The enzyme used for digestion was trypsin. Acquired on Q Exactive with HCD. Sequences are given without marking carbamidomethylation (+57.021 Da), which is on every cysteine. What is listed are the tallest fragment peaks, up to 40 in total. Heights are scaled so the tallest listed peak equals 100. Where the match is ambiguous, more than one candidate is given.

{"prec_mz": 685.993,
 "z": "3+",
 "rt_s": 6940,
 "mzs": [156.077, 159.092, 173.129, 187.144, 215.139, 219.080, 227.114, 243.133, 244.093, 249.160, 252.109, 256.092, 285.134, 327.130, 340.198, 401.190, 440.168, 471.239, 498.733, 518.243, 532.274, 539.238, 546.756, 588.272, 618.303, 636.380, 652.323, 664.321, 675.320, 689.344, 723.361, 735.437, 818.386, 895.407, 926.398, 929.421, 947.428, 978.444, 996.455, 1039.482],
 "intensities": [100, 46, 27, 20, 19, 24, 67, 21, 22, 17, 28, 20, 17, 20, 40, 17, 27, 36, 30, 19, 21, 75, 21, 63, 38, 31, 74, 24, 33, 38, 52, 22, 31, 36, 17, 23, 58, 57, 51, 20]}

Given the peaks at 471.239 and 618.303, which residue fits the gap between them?
With a residue mass of 147.068, phenylalanine (F) matches the gap of 147.064.

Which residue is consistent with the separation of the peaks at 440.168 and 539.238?
The gap comes to 99.070. The residue that fits is valine (V), residue mass 99.068.

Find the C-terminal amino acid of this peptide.
Residue: histidine (H).

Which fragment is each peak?
* 156.077 = y1
* 227.114 = y2
* 340.198 = y3
* 471.239 = y4
* 618.303 = y5
* 689.344 = y6
* 818.386 = y7
* 947.428 = y8
* 252.109 = b2
* 440.168 = b4
* 539.238 = b5
* 652.323 = b6
* 723.361 = b7
* 895.407 = b9
* 996.455 = b10
* 498.733 = b10++
* 929.421 = y8-H2O
* 978.444 = b10-H2O
* 546.756 = b11-NH3++
* 187.144 = int(TI-CO)
* 215.139 = int(TI)
* 243.133 = int(IE)
* 244.093 = int(AGD)

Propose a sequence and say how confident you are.
1. NHGMVIAGDTIEEAFMLAH: 0.99

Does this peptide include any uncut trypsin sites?
No site was missed.

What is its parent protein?
Class II aldolase/adducin N-terminal domain-containing protein (NEMVEDRAFT_v1g99928, A7S0I1), residues 244 to 262.

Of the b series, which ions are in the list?
b2, b4, b5, b6, b7, b9 and b10.